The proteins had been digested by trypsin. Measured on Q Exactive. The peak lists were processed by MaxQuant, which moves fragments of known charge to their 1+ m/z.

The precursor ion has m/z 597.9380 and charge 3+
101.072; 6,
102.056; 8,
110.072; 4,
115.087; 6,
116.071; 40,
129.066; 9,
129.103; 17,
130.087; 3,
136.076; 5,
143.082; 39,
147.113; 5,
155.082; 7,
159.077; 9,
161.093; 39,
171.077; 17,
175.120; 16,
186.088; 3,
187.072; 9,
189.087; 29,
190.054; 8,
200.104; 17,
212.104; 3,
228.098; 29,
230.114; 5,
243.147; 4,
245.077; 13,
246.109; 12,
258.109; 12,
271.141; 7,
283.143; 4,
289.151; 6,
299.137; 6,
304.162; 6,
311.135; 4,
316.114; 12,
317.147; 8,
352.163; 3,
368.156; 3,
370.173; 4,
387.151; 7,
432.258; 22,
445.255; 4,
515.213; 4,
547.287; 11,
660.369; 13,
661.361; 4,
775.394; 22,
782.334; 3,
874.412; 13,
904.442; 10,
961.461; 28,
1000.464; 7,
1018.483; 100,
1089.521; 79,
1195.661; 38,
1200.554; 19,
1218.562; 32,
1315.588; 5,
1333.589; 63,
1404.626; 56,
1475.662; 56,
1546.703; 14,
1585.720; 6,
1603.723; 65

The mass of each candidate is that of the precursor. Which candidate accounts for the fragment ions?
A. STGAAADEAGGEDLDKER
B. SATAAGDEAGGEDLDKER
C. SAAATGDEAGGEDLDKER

Option A: STGAAADEAGGEDLDKER.

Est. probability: 99%
Fragment annotation: {"y(1)": 175.120, "y(2)": 304.162, "y(3)": 432.258, "y(4)": 547.287, "y(5)": 660.369, "y(6)": 775.394, "y(7)": 904.442, "y(8)": 961.461, "y(9)": 1018.483, "y(10)": 1089.521, "y(11)": 1218.562, "y(12)": 1333.589, "y(13)": 1404.626, "y(14)": 1475.662, "y(15)": 1546.703, "y(16)": 1603.723, "b(2)": 189.087, "b(3)": 246.109, "b(4)": 317.147, "y(9)-H2O": 1000.464, "y(11)-H2O": 1200.554, "y(12)-H2O": 1315.588, "y(16)-H2O": 1585.720, "b(2)-H2O": 171.077, "b(3)-H2O": 228.098, "b(4)-H2O": 299.137, "b(5)-H2O": 370.173, "a(2)": 161.093, "a(4)": 289.151, "GA-CO internal": 101.072, "AA-CO internal": 115.087, "GA internal": 129.066, "AA internal": 143.082, "TG internal": 159.077, "AGG internal": 186.088, "AD internal": 187.072, "GAA internal": 200.104, "TGA-H2O internal": 212.104, "TGA internal": 230.114, "DE internal": 245.077, "AAD internal": 258.109, "GAAA internal": 271.141, "ADE internal": 316.114, "AADE internal": 387.151, "E immonium": 102.056}